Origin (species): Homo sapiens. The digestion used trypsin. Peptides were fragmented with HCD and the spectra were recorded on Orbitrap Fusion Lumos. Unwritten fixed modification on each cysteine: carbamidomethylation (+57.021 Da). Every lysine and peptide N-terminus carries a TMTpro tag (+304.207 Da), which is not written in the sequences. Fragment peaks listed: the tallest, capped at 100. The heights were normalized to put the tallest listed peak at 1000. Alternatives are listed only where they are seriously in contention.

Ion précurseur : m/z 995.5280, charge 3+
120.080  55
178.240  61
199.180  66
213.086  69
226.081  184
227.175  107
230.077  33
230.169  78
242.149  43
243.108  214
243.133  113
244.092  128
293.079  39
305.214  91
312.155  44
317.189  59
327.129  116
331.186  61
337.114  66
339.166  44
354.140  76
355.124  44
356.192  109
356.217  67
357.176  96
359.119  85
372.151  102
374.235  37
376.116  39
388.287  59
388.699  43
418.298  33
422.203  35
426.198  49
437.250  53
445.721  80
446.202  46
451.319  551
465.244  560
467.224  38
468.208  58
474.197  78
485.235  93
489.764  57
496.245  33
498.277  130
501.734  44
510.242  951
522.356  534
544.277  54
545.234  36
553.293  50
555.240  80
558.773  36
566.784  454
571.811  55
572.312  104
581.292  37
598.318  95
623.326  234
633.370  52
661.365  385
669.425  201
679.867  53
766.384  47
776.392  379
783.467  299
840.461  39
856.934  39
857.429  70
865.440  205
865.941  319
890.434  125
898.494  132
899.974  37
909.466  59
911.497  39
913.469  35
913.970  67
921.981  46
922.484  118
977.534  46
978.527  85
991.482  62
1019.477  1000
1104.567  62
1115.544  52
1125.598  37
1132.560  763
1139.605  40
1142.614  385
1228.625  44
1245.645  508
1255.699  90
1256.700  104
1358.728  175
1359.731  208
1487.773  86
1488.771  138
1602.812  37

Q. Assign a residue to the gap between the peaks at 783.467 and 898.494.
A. For a gap of 115.027, the match is aspartate (D), with residue mass 115.027.

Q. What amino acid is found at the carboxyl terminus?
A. Lysine, K.

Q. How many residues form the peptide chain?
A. Peptide length = 20 residues.

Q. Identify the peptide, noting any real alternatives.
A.
- CPVDNEILLENQLFPDNFAK [almost certain]

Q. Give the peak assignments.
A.
* 451.319 = y1
* 522.356 = y2
* 669.425 = y3
* 783.467 = y4
* 898.494 = y5
* 498.277 = y6 2+
* 1142.614 = y7
* 571.811 = y7 2+
* 1255.699 = y8
* 465.244 = b1
* 661.365 = b3
* 776.392 = b4
* 890.434 = b5
* 1019.477 = b6
* 1132.560 = b7
* 1245.645 = b8
* 1358.728 = b9
* 1487.773 = b10
* 977.534 = y6-H2O
* 978.527 = y6-NH3
* 489.764 = y6-NH3 2+
* 1125.598 = y7-NH3
* 1115.544 = b7-NH3
* 1228.625 = b8-NH3
* 437.250 = a1
* 633.370 = a3
* 991.482 = a6
* 1104.567 = a7
* 199.180 = IL-CO internal
* 213.086 = PD internal
* 226.081 = NE-H2O internal
* 227.175 = IL internal
* 230.077 = DN internal
* 242.149 = QL internal
* 243.108 = NQ internal
* 243.133 = EI internal
* 244.092 = NE internal
* 312.155 = PVD internal
* 327.129 = PDN internal
* 339.166 = NEI-H2O internal
* 354.140 = ENQ-H2O internal
* 356.192 = NQL internal
* 356.217 = EIL internal
* 357.176 = NEI internal
* 359.119 = DNE internal
* 372.151 = ENQ internal
* 426.198 = PVDN internal
* 474.197 = FPDN internal
* 485.235 = LENQ internal
* 545.234 = PDNFA internal
* 555.240 = PVDNE internal
* 120.080 = immonium F
* 305.214 = whole tag
* 1256.700 = y8 isotope
* 1359.731 = b9 isotope
* 1488.771 = b10 isotope

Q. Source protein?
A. TNF receptor-associated factor 6 (TRAF6, Q9Y4K3), residues 105 to 124.

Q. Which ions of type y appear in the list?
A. y1, y2, y3, y4, y5, y6, y7 and y8.